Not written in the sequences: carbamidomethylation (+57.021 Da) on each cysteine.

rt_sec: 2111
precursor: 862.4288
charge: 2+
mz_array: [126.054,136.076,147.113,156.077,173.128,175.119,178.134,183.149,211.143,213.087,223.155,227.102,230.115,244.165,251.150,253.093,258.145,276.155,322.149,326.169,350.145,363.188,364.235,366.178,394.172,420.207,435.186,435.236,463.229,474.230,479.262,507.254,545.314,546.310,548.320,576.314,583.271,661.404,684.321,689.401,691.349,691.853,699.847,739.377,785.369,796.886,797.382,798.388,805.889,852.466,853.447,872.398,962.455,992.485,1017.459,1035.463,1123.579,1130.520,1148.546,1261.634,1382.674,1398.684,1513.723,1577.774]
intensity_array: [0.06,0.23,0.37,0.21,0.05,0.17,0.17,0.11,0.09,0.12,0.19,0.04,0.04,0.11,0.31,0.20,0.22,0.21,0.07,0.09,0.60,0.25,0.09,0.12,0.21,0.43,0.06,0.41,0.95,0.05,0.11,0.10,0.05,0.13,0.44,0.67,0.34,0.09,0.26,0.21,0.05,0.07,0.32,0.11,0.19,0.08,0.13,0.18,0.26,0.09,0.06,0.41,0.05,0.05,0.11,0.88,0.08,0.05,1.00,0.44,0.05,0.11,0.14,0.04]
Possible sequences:
  IPDHLIYSTTYGSEK (prob. 99%)
Modifications: none; Formula: C78H118N18O26; Calculated monoisotopic mass: 1722.8465 Da; Precursor mass error: -2.0 ppm; Share of listed intensity explained: 84%; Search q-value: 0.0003; Order not fixed by the main ion series: none
Fragment assignments: y1 = 147.11; y2 = 276.16; y3 = 363.19; y4 = 420.21; y5 = 583.27; y6 = 684.32; y7 = 785.37; y8 = 872.40; y9 = 1035.46; y10 = 1148.55; y11 = 1261.63; y12 = 1398.68; y12^2 = 699.85; y13 = 1513.72; y14^2 = 805.89; b2 = 211.14; b3 = 326.17; b4 = 463.23; b5 = 576.31; b6 = 689.40; b7 = 852.47; y2-H2O = 258.15; y9-H2O = 1017.46; y14-H2O^2 = 796.89; y14-NH3^2 = 797.38; b10-H2O = 1123.58; a2 = 183.15; a4 = 435.24; a5 = 548.32; a6 = 661.40; int PD = 213.09; int HL-CO = 223.16; int HL = 251.15; int DH = 253.09; int PDH = 350.15; int HLI = 364.24; int DHL = 366.18; int DHLI = 479.26; int PDHLIY = 739.38; immonium Y = 136.08

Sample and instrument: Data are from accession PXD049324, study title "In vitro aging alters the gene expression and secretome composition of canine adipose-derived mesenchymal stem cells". Sampled organism(s): Canis lupus familiaris. Sample details: strain: adipose-derived mesenchymal stem cells; material: secretome (conditioned culture medium); health: healthy donor; medium: serum-free DMEM low glucose, 48 h; extract: TCA/deoxycholate protein precipitation, trypsin digest. The proteins had been digested by trypsin. The instrument in this experiment was Q Exactive Plus.